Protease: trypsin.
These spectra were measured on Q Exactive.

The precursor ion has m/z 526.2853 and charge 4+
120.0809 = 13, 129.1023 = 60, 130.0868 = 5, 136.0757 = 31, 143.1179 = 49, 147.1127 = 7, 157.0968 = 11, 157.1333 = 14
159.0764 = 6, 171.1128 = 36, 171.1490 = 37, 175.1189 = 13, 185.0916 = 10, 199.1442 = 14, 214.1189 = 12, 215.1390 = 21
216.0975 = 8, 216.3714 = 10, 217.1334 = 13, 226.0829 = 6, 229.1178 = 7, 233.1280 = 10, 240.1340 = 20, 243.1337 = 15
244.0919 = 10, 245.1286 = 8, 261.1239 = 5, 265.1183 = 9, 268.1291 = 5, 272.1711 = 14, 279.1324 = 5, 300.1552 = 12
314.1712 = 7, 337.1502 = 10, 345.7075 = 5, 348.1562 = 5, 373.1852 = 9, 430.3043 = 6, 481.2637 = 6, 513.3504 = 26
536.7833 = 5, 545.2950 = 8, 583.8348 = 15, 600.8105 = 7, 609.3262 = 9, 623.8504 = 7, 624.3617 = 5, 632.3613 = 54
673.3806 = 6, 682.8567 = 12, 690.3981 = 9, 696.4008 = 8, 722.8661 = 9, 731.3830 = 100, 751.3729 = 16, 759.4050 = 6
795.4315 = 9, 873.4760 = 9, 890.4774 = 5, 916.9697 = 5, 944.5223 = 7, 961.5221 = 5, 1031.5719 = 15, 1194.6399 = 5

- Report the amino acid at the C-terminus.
  Arginine, i.e. R.

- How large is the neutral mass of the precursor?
  M = (m/z − 1.00728) × 4 = 2101.112 Da.

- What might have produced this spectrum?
  VAVNEKPFQQAAEYVRPR [firm]

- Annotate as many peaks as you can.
  120.0809 F immonium | 136.0757 Y immonium | 143.1179 a2 | 171.1128 b2 | 175.1189 y1 | 272.1711 y2 | 345.7075 y5^2 | 373.1852 internal PFQ | 481.2637 y8^2 | 536.7833 y9-NH3^2 | 545.2950 y9^2 | 600.8105 y10-NH3^2 | 609.3262 y10^2 | 673.3806 y5-NH3 | 682.8567 y11^2 | 690.3981 y5 | 722.8661 y12-NH3^2 | 731.3830 y12^2 | 795.4315 y13^2 | 890.4774 y7 | 916.9697 y15^2 | 961.5221 y8

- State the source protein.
  alcohol dehydrogenase (AA0117_g6500, A0A177DK14, Alternaria alternata), residues 250 to 267 (not unique: other genes encoding it, 1).

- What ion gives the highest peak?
  The ion y12^2 accounts for m/z 731.3830: the last 12 residues (PFQQAAEYVRPR), charge 2+.

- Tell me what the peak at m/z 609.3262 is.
  At m/z 609.3262 the ion is y10^2, which denotes the last 10 residues (QQAAEYVRPR), charge 2+.

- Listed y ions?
  y1, y2, y5, y7, y8, y9, y10, y11, y12, y13 and y15.